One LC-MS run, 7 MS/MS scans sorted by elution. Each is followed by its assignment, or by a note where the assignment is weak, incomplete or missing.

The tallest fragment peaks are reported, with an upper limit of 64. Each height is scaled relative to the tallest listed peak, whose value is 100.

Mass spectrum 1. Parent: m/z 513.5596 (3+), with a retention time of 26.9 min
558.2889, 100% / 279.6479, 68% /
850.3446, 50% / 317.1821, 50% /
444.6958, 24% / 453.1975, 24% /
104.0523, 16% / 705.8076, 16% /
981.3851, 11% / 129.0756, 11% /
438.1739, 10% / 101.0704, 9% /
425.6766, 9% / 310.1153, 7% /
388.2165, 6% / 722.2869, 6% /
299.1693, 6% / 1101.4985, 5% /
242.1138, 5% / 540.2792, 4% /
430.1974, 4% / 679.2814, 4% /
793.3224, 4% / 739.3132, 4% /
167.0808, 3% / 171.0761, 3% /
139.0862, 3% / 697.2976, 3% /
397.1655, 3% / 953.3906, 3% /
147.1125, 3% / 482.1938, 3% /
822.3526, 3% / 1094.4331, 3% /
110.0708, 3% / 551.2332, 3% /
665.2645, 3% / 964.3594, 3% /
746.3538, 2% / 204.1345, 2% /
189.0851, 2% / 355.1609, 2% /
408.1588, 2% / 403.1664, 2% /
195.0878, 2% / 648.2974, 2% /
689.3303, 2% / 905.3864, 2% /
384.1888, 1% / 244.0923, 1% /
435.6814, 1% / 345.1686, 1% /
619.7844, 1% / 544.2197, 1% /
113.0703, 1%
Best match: GADGHP(+15.99)GANGMP(+15.99)GAP(+15.99)GK (confidence 0.70)
Observed mass: 1537.657 Da
Peak labels: a2 (101.0704) | imm. M (104.0523) | imm. H (110.0708) | y1 (147.1125) | int P(+15.99)G (171.0761) | int GH (195.0878) | y2 (204.1345) | int P(+15.99)GA (242.1138) | b3 (244.0923) | y6²⁺ (279.6479) | y3-H2O (299.1693) | int DGH (310.1153) | y3 (317.1821) | y7²⁺ (345.1686) | int P(+15.99)GAP(+15.99) (355.1609) | y4 (388.2165) | b9²⁺ (397.1655) | b10²⁺ (425.6766) | b5 (438.1739) | b11-H2O²⁺ (482.1938) | int P(+15.99)GANGM (544.2197) | y6 (558.2889) | y13²⁺ (619.7844) | y14²⁺ (648.2974) | b8 (679.2814) | y7 (689.3303) | y15-NH3²⁺ (697.2976) | y15²⁺ (705.8076) | y8 (746.3538) | b9 (793.3224) | a10 (822.3526) | b10 (850.3446) | a11 (953.3906) | b11-NH3 (964.3594) | b11 (981.3851) | b12 (1094.4331) | y12 (1101.4985)

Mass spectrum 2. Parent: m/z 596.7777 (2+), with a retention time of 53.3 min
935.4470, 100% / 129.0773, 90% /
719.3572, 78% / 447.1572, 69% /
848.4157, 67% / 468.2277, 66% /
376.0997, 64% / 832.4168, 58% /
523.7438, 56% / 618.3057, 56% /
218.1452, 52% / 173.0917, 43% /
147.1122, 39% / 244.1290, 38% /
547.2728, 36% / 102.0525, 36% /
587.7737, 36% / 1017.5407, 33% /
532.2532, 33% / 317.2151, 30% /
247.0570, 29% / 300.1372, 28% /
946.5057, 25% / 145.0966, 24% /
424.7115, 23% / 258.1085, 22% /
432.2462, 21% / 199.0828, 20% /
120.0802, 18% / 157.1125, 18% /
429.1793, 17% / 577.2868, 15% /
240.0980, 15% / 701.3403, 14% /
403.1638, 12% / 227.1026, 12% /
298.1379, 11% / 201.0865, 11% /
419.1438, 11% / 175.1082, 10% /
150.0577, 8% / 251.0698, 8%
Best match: GAESFT(-18.01)ADDVAK (confidence 0.75)
Observed mass: 1191.541 Da
Peak labels: imm. F (120.0802) | y1 (147.1122) | int AE-CO (173.0917) | int AE (201.0865) | b3-H2O (240.0980) | b3 (258.1085) | y3 (317.2151) | y8²⁺ (424.7115) | y4 (432.2462) | y9²⁺ (468.2277) | y10-H2O²⁺ (523.7438) | y5 (547.2728) | prec-H2O²⁺ (587.7737) | y6 (618.3057) | y7 (701.3403) | y8 (848.4157) | y9 (935.4470)

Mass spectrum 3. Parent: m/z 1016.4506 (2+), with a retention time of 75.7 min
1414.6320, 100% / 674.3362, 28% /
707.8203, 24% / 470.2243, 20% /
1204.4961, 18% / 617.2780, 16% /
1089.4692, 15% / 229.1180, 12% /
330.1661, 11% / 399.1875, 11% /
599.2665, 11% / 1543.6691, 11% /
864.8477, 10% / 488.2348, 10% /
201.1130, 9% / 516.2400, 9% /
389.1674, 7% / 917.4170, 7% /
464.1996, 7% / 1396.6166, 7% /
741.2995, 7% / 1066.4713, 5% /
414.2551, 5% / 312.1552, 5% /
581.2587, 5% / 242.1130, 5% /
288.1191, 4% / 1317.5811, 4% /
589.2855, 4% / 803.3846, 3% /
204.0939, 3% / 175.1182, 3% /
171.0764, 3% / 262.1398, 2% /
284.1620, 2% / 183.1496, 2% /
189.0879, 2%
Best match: DLTSAEPIDGDNEPIDSDK picked at isotope +1 (confidence 0.90)
PTMs: none
Molecular formula: C83H131N21O38
Calculated monoisotopic mass: 2029.8964 Da
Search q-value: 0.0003
Protein: EGF-like domain-containing protein (HPBE_LOCUS13055, A0A3P7Z4N2)
Observed mass: 2030.887 Da (M+1 peak)
Order not shown by the fragments: D1-L2, S4-A5, G10-D11, P14-I15, D16-S17, D18-K19
Peak labels: int TS-H2O (171.0764) | int TS (189.0879) | b2 (229.1180) | y2 (262.1398) | int SAE (288.1191) | b3-H2O (312.1552) | b3 (330.1661) | int TSAE (389.1674) | b4-H2O (399.1875) | y4 (464.1996) | b5-H2O (470.2243) | b5 (488.2348) | a6 (589.2855) | b6-H2O (599.2665) | b6 (617.2780) | y6 (674.3362) | y13²⁺ (707.8203) | y7 (803.3846) | y8 (917.4170) | y10 (1089.4692) | y11 (1204.4961) | y12 (1317.5811) | y13-H2O (1396.6166) | y13 (1414.6320) | y14 (1543.6691)

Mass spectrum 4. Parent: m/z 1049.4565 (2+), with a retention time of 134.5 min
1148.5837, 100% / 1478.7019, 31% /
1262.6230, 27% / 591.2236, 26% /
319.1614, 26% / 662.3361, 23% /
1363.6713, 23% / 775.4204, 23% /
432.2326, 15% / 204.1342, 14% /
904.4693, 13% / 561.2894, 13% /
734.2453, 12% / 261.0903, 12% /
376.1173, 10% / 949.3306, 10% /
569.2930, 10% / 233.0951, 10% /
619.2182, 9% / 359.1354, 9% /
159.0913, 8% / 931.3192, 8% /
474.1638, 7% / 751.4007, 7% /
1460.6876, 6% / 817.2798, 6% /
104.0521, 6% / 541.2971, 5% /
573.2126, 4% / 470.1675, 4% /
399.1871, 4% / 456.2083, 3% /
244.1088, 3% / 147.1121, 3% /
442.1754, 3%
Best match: MEDGWDTNPFELTEIDGK picked at isotope +1 (confidence 0.99)
PTMs: none
Molecular formula: C91H133N21O34S
Calculated monoisotopic mass: 2095.9045 Da
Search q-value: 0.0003
Protein: M20_dimer domain-containing protein (HPBE_LOCUS12163, A0A183FV65)
Observed mass: 2096.898 Da (M+1 peak)
Order not shown by the fragments: M1-E2, G4-W5, P9-F10, E14-I15
Peak labels: imm. M (104.0521) | y1 (147.1121) | imm. W (159.0913) | y2 (204.1342) | a2 (233.0951) | int GW (244.1088) | b2 (261.0903) | y3 (319.1614) | int DGW (359.1354) | b3 (376.1173) | int DGWD (474.1638) | y5 (561.2894) | a5 (591.2236) | b5 (619.2182) | y6 (662.3361) | b6 (734.2453) | y7 (775.4204) | b7-H2O (817.2798) | y8 (904.4693) | b8-H2O (931.3192) | b8 (949.3306) | y10 (1148.5837) | y11 (1262.6230) | y12 (1363.6713) | y13-H2O (1460.6876) | y13 (1478.7019)

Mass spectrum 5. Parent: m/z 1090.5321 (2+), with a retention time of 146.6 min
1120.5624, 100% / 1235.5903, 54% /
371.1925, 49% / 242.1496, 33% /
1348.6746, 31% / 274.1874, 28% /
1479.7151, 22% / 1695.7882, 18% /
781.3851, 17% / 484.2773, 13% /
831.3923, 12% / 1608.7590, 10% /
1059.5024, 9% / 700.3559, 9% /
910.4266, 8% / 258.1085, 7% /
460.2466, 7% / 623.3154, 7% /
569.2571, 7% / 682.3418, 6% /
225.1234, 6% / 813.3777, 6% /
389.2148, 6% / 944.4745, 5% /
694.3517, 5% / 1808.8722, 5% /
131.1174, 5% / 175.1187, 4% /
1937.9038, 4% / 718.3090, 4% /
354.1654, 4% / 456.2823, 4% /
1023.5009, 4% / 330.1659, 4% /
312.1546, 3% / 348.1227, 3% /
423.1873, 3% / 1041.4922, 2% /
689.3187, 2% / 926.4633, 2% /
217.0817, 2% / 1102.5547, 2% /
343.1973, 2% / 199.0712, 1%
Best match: LQELSEMLDPLESAYADVR picked at isotope +1 (confidence 0.99)
PTMs: none
Molecular formula: C94H151N23O34S
Calculated monoisotopic mass: 2178.0515 Da
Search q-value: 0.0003
Protein: KASH domain-containing protein (HPBE_LOCUS4197, A0A3P8AH06)
Observed mass: 2179.050 Da (M+1 peak)
Order not shown by the fragments: L1-Q2
Peak labels: y1 (175.1187) | int SE-H2O (199.0712) | int SE (217.0817) | b2-NH3 (225.1234) | b2 (242.1496) | int QE (258.1085) | y2 (274.1874) | int ELS-H2O (312.1546) | int ELS (330.1659) | a3 (343.1973) | int SEM (348.1227) | b3-NH3 (354.1654) | b3 (371.1925) | y3 (389.2148) | a4 (456.2823) | y4 (460.2466) | b4 (484.2773) | y5 (623.3154) | b6-H2O (682.3418) | y6 (694.3517) | b6 (700.3559) | y7 (781.3851) | b7-H2O (813.3777) | b7 (831.3923) | y8 (910.4266) | b8-H2O (926.4633) | b8 (944.4745) | y9 (1023.5009) | b9-H2O (1041.4922) | b9 (1059.5024) | y10-H2O (1102.5547) | y10 (1120.5624) | y11 (1235.5903) | y12 (1348.6746) | y13 (1479.7151) | y14 (1608.7590) | y15 (1695.7882) | y16 (1808.8722) | y17 (1937.9038)

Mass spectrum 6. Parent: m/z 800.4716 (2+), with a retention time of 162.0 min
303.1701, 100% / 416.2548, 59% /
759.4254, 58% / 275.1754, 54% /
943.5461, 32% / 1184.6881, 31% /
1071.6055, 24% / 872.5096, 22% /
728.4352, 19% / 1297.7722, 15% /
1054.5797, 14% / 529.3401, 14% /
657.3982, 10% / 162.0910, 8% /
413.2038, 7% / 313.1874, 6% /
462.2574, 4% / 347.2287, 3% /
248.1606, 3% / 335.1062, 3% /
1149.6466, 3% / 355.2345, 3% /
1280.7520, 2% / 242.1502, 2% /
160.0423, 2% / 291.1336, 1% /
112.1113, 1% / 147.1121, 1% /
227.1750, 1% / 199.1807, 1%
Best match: (+26.02)-IYILQALPSLDVTK (confidence 0.85)
PTMs: an acetaldehyde adduct on the N-terminus
Calculated monoisotopic mass: 1598.9283 Da
Mass error: +0.2 ppm
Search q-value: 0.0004
Protein: SGNH domain-containing protein (HPBE_LOCUS4398, A0A3P7WJ20)
Observed mass: 1598.929 Da
Order not shown by the fragments: I1-Y2, P8-L10
Peak labels: a1 (112.1113) | y1 (147.1121) | int IL-CO (199.1807) | int IL (227.1750) | int LQ (242.1502) | y2 (248.1606) | a2 (275.1754) | b2 (303.1701) | int LQA (313.1874) | y3 (347.2287) | int ILQ (355.2345) | int PSLD (413.2038) | b3 (416.2548) | y4 (462.2574) | b4 (529.3401) | b5 (657.3982) | b6 (728.4352) | y7 (759.4254) | y8 (872.5096) | y9 (943.5461) | y10-NH3 (1054.5797) | y10 (1071.6055) | y11 (1184.6881) | y12-NH3 (1280.7520) | y12 (1297.7722)

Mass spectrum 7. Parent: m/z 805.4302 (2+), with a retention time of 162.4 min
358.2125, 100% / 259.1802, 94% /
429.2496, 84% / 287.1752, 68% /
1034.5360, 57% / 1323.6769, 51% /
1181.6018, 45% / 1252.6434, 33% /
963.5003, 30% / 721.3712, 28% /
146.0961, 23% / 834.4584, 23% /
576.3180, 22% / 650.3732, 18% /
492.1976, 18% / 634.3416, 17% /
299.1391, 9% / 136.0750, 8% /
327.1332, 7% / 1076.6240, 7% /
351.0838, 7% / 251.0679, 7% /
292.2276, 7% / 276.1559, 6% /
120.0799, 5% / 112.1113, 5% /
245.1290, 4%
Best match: (+26.02)-IFAAFAELSGSTIEK (confidence 0.85)
PTMs: an acetaldehyde adduct on the N-terminus
Calculated monoisotopic mass: 1608.8399 Da
Mass error: +3.7 ppm
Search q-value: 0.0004
Protein: Annexin (HPBE_LOCUS26498, A0A183GUX9)
Observed mass: 1608.846 Da
Order not shown by the fragments: I1-F2, G10-I13, E14-K15
Peak labels: a1 (112.1113) | imm. F (120.0799) | a2 (259.1802) | y2 (276.1559) | b2 (287.1752) | b3 (358.2125) | b4 (429.2496) | b5 (576.3180) | y6 (634.3416) | y7 (721.3712) | y8 (834.4584) | y9 (963.5003) | y10 (1034.5360) | y11 (1181.6018) | y12 (1252.6434) | y13 (1323.6769)

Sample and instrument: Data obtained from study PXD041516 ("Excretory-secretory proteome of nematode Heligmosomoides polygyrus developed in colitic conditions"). The sample originates from Heligmosomoides polygyrus bakeri. Recorded for this sample: material: excretory-secretory products; time: L4 stage (6 days post infection). The digestion used trypsin. Spectrometer: LTQ Orbitrap Elite.